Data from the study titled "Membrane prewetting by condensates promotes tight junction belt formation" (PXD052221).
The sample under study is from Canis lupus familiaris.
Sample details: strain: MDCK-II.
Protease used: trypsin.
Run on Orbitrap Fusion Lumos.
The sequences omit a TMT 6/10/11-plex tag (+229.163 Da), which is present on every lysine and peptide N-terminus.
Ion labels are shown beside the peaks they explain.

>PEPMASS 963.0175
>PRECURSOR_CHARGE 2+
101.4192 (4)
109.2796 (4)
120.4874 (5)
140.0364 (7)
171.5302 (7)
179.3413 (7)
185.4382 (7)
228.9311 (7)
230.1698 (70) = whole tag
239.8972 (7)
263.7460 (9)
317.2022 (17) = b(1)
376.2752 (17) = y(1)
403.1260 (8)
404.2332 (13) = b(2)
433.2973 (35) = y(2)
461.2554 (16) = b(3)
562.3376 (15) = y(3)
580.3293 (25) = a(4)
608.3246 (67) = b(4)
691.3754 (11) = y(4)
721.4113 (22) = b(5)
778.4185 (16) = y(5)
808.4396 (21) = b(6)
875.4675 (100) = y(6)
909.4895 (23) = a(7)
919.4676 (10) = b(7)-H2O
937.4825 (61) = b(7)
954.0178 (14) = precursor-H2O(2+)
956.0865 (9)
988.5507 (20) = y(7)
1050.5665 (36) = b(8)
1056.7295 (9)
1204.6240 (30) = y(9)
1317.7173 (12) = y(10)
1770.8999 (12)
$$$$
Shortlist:
- SSGFISELPSEEGK	near certain
Theoretical neutral mass: 1924.0195 Da
Matched intensity: 86%
From protein: Capping protein regulator and myosin 1 linker 1 (CARMIL1, A0A8I3PK08)
Location: 1008-1021
Taxon: Canis lupus
Precursor neutral mass: 1924.020 Da
Residues the ladder does not order: none